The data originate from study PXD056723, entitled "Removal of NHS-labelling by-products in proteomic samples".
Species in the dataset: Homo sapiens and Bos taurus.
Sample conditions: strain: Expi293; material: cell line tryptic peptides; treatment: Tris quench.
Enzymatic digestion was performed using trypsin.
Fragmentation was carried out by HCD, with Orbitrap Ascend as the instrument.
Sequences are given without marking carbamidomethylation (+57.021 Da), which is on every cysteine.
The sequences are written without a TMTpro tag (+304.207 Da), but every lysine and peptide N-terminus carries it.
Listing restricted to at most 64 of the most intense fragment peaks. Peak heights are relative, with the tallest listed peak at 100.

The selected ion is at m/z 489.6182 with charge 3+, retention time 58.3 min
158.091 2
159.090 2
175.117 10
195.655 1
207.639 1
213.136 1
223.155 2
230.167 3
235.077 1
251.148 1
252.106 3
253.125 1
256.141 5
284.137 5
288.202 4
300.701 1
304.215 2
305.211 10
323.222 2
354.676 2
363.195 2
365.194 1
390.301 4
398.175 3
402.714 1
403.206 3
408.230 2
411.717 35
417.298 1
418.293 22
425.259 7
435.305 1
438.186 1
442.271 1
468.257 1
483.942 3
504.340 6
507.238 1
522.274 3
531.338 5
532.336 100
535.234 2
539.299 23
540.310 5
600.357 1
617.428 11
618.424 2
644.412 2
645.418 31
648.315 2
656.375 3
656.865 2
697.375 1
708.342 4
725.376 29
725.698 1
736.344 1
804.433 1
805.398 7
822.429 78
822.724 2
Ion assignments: 175.117 y1+ +R; 288.202 y2+ +I; 425.259 y3+ +H; 213.136 y3++; 539.299 y4+ +N; 725.376 y5+ +W; 363.195 y5++; 822.429 y6+ +P; 411.717 y6++; 468.257 y7++ +I; 418.293 b1+ +L; 532.336 b2+ +N; 645.418 b3+ +I; 158.091 y1-NH3+; 408.230 y3-NH3+; 522.274 y4-NH3+; 708.342 y5-NH3+; 354.676 y5-NH3++; 805.398 y6-NH3+; 403.206 y6-NH3++; 390.301 a1+; 504.340 a2+; 617.428 a3+; 483.942 prec-NH3+++; 223.155 internal HI-CO; 251.148 internal HI; 252.106 internal NH; 256.141 internal PW-CO; 284.137 internal PW; 398.175 internal PWN; 438.186 internal WNH; 535.234 internal PWNH; 648.315 internal PWNHI; 159.090 imm W; 305.211 whole tag
Matches:
  LNIPWNHIR (99%)
Elemental formula: C62[13C]7H108N18[15N]2O15
Calculated mass: 1465.8479 Da
Precursor error: -10.3 ppm
Matched intensity: 90%
Bonds covered: 8 of 8
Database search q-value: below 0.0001
Protein match: L-aminoadipate-semialdehyde dehydrogenase-phosphopantetheinyl transferase (AASDHPPT, Q9NRN7)
Residues: 75-83